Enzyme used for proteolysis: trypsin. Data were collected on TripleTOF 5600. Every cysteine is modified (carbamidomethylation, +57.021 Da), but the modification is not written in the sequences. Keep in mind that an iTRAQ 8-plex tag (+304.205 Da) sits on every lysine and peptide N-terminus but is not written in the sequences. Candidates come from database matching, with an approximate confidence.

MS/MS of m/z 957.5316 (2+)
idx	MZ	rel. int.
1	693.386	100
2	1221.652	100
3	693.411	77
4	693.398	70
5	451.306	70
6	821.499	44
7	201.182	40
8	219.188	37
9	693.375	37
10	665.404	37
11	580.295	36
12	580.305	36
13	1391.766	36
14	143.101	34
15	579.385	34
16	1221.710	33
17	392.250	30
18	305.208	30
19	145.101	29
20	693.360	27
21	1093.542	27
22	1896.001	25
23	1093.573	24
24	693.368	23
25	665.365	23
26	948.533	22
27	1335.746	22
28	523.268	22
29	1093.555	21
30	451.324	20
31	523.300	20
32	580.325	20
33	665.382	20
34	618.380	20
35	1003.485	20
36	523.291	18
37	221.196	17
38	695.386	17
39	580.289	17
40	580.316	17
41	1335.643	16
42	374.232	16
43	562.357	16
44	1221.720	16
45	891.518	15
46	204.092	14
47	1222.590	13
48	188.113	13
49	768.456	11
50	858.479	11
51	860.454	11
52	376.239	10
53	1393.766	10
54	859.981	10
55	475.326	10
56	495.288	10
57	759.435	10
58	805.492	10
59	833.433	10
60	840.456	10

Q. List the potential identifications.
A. SMGLPTSDELQK - very high, 99%

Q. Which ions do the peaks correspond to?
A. y1 = 451.324, y2 = 579.385, y4 = 821.499, y8 = 1221.652, y10 = 1391.766, b1 = 392.250, b2 = 523.291, b3 = 580.305, b4 = 693.386, b8 = 1093.555, b9 = 1222.590, y2-NH3 = 562.357, a2 = 495.288, p-H2O++ = 948.533

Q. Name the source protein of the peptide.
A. CS domain-containing protein (Ahy_A08g038016, A0A445BSD7), residues 267 to 278; the same sequence is also encoded elsewhere (other genes: 1).

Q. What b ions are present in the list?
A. b1, b2, b3, b4, b8 and b9.

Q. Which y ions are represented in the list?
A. y1, y2, y4, y8 and y10.